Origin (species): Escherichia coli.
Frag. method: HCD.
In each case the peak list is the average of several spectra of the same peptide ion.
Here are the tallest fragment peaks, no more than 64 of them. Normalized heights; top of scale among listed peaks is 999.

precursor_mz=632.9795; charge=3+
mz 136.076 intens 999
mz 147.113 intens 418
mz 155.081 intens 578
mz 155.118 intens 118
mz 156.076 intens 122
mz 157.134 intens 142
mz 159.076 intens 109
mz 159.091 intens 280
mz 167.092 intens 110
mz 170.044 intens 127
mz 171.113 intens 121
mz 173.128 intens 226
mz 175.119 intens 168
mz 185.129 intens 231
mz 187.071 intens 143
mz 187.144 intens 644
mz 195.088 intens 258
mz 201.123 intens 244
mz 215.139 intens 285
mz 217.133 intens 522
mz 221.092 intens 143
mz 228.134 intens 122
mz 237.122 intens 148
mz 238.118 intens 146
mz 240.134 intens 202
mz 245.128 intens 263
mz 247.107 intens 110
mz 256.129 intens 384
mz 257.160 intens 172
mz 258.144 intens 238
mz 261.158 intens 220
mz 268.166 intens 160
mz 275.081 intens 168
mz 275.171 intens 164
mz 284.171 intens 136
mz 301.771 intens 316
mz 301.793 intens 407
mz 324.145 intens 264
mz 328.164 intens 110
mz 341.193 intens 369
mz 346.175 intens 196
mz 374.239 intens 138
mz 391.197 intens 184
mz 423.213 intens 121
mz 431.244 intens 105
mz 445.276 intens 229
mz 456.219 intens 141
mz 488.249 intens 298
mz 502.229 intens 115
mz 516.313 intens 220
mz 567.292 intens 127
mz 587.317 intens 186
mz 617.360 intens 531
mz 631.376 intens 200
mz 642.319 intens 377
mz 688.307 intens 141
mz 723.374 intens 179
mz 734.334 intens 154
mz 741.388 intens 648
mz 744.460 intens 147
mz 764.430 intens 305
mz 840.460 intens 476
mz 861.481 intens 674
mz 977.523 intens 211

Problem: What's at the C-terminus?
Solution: Lysine, written K.

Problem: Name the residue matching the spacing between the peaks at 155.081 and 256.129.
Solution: The gap equals 101.048 and corresponds to threonine (T), which has a residue mass of 101.048.

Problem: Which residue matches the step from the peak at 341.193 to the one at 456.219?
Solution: Measured gap 115.026 versus residue mass 115.027: a match to aspartate (D).

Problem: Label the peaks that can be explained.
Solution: 136.076 is imm(Y) | 147.113 is y1 | 155.081 is b2 | 159.091 is imm(W) | 228.134 is a3 | 238.118 is b3-H2O | 256.129 is b3 | 284.171 is y2 | 341.193 is y3 | 423.213 is int(WHV) | 456.219 is y4 | 502.229 is b5-H2O | 642.319 is y6 | 723.374 is y7-H2O | 734.334 is b7 | 741.388 is y7 | 840.460 is y8 | 977.523 is y9

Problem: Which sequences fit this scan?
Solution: PGTYTVDWHVVSVDGHK
Confidence: 0.99

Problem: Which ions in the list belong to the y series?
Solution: y1, y2, y3, y4, y6, y7, y8 and y9.

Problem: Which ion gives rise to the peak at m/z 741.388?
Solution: The peak at m/z 741.388 belongs to y7, i.e. the last 7 residues (VSVDGHK), charge 1+.

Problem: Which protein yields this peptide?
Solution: Protein YobA (yobA, P0AA57), residues 98 to 114.

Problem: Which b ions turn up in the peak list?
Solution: b2, b3 and b7.